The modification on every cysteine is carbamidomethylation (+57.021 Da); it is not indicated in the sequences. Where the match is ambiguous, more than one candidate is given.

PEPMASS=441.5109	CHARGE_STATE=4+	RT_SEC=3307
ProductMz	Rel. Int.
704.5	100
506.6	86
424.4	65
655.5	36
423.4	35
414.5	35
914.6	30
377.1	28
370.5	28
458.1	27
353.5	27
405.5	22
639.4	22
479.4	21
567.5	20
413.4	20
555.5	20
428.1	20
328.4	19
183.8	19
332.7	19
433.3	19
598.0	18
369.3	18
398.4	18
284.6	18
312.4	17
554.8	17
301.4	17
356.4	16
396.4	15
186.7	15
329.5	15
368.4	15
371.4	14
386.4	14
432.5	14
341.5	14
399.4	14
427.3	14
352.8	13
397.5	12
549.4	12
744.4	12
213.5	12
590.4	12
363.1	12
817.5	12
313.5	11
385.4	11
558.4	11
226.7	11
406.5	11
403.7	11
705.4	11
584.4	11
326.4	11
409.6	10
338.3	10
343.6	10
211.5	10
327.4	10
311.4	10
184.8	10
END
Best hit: GQDIKIPPPLPQFGKK
Reliability: 0.99
PTMs: none
Formula: C83H135N21O21
Theoretical neutral mass: 1762.0141 Da
Cleavages seen: 7 of 15
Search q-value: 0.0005
Protein: Creatine kinase S-type, mitochondrial (CKMT2, A0A6J0TID5)
Measured neutral mass: 1762.014 Da
Order not shown by the fragments: G1-I4, K5-I6, P11-Q12, F13-K16
Marked peaks: 328.4 b_6^2 | 414.5 b_4 | 458.1 y_8^2 | 479.4 y_4 | 506.6 y_9^2 | 590.4 y_5-17 | 655.5 b_6 | 704.5 y_6 | 705.4 y_6+i | 817.5 y_7 | 914.6 y_8

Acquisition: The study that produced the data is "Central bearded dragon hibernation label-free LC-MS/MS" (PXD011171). The sample was prepared from Pogona vitticeps. The digestion used trypsin. Spectra were acquired on Orbitrap Fusion Lumos. Expect fragment mass errors of up to 0.5 m/z.